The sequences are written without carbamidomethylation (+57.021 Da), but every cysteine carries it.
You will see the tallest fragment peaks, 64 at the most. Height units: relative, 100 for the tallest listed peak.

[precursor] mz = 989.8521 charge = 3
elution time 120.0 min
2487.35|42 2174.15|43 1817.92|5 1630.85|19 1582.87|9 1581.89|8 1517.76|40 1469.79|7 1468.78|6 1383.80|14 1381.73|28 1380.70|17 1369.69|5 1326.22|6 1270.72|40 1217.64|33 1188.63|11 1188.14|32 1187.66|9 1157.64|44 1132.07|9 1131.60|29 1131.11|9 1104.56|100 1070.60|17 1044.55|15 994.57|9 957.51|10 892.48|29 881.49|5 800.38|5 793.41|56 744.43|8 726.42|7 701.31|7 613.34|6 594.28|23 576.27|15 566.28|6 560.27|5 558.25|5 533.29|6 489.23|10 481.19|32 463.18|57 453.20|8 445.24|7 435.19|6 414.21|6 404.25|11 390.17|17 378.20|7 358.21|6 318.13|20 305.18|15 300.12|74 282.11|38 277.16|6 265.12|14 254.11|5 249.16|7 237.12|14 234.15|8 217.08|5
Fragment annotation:
m/z 217.08: b2+
m/z 234.15: y2+
m/z 237.12: int(TY-CO)
m/z 249.16: int(YI-CO)
m/z 265.12: int(TY)
m/z 277.16: int(YI)
m/z 300.12: b3-H2O+
m/z 305.18: y3+
m/z 318.13: b3+
m/z 358.21: int(PFL)
m/z 378.20: int(TYI)
m/z 390.17: int(PYE)
m/z 404.25: y4+
m/z 414.21: int(LHY)
m/z 445.24: int(ISPF)
m/z 453.20: a4+
m/z 463.18: b4-H2O+
m/z 481.19: b4+
m/z 489.23: int(YIPD)
m/z 533.29: y5+
m/z 560.27: int(PYEVA)
m/z 566.28: a5+
m/z 576.27: b5-H2O+
m/z 594.28: b5+
m/z 701.31: int(PDVPYE)
m/z 793.41: y7+
m/z 892.48: y8+
m/z 1104.56: y10+
m/z 1217.64: y11+
m/z 1380.70: y12+
m/z 1517.76: y13+
m/z 1630.85: y14+
m/z 2174.15: y19+
m/z 2487.35: y22+
Suggested sequence: DTTYIISPFLSVLHYIPDVPYEVASK (99%)
PTMs: none
Chemical formula: C141H211N29O41
Calculated mass: 2966.5317 Da
Matched intensity: 65%
Bonds covered: 16 of 25
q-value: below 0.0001
Source protein: Calcineurin-like phosphoesterase domain-containing protein (SMACR_01344, A0A8S8ZXE6)
Location: 433-458
Taxon: Sordaria macrospora
Neutral mass: 2966.534 Da
Residues whose order the peaks leave open: D1-T2, I6-S7, P8-V12, P17-D18, P20-Y21, S25-K26

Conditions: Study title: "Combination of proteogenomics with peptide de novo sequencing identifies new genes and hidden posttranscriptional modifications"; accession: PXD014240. Sample source (organism): Sordaria macrospora. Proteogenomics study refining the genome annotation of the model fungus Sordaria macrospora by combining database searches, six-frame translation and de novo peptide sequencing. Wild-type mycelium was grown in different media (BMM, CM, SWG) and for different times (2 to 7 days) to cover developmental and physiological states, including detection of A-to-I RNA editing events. Sample details: strain: R19027 (wild type); genotype: wild type; genome: PRJNA391581; material: mycelium; time: 7 days; medium: BMM liquid medium; method: trypsin digestion, pH 8. The sample was digested using trypsin.